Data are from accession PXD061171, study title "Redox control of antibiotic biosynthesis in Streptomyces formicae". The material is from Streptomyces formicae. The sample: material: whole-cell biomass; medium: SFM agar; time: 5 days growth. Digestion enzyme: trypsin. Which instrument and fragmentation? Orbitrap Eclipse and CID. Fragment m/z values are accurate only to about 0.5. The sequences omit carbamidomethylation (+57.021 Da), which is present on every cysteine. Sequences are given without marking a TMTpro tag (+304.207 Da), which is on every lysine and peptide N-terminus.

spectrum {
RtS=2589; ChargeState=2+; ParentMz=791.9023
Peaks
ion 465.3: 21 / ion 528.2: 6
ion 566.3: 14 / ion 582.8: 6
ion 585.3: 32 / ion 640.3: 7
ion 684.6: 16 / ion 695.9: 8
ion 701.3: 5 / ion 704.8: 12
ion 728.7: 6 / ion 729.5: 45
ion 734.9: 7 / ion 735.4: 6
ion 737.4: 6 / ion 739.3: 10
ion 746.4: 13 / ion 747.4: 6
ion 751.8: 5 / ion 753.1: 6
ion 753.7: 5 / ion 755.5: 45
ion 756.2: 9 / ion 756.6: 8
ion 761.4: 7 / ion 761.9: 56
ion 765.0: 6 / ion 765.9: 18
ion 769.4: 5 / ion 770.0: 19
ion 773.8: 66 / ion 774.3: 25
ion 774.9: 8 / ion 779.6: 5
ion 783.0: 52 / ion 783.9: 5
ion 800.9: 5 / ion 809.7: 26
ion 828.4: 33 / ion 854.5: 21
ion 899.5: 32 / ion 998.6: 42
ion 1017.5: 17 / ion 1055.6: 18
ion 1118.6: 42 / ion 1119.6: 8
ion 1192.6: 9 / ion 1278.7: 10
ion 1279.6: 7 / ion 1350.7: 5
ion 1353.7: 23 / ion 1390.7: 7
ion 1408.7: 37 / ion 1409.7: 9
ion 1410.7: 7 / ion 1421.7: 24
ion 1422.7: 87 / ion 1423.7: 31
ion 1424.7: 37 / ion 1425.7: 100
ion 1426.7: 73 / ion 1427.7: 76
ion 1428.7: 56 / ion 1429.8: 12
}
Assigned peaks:
465.3: b1
528.2: y4
566.3: b2
585.3: y5
684.6: y6
701.3: a3
704.8: b10++
729.5: b3
737.4: y7-H2O
755.5: y7
783.0: precursor-H2O++
828.4: b4
854.5: y8
899.5: b5
998.6: b6
1017.5: y9
1055.6: b7
1118.6: y10
1119.6: y10 M+1
1192.6: b8
1390.7: b10-H2O
1408.7: b10
1409.7: b10 M+1
Rank 1: CTYVAVGHSER
Reliability: 0.99
Next best: nothing close
Elemental formula: C61[13C]7H108N18[15N]2O21S; Calculated mass: 1581.7894 Da; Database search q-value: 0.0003; From protein: Triosephosphate isomerase (tpiA, A0A291Q5X7); Position in protein: 97-107; Species: Streptomyces formicae; Precursor neutral mass: 1581.790 Da; Residues the ladder does not order: S9-E10